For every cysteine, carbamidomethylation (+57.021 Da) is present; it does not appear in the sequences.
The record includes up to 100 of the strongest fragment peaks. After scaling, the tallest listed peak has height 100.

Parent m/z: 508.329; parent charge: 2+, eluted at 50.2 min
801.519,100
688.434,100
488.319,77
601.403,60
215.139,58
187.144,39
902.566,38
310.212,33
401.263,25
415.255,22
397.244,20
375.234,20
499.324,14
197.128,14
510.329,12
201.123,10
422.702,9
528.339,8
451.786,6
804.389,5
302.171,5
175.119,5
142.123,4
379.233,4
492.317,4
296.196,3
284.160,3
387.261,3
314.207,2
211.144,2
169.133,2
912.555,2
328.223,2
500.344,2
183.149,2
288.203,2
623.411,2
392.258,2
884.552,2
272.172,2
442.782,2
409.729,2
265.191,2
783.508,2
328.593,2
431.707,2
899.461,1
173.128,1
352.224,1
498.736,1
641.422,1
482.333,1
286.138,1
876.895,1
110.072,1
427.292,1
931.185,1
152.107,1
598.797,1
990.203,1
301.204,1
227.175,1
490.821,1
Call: ITISILSIR, 99%
Molecular formula: C46H86N12O13
Theoretical neutral mass: 1014.6437 Da
Backbone bonds with an ion: 8 of 8
Neutral mass: 1014.643 Da
Order not shown by the fragments: none
Peak labels: internal IS-CO = 173.128; y1 = 175.119; a2 = 187.144; b2-H2O = 197.128; internal IS = 201.123; b2 = 215.139; internal IL = 227.175; internal TIS-H2O = 284.160; y2 = 288.203; internal ISI-H2O = 296.196; y5²⁺ = 301.204; internal TIS = 302.171; b3-H2O = 310.212; internal ISI = 314.207; b3 = 328.223; y3 = 375.234; a4 = 387.261; y7-H2O²⁺ = 392.258; b4-H2O = 397.244; y7²⁺ = 401.263; b4 = 415.255; internal ISIL = 427.292; y8-H2O²⁺ = 442.782; y8²⁺ = 451.786; y4 = 488.319; precursor-H2O²⁺ = 499.324; a5 = 500.344; b5-H2O = 510.329; b5 = 528.339; y5 = 601.403; b6-H2O = 623.411; b6 = 641.422; y6 = 688.434; y7-H2O = 783.508; y7 = 801.519; y8-H2O = 884.552; y8 = 902.566

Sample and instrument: Conditions of this sample: run type: standard. Fragmentation by HCD. Material: synthetic peptides.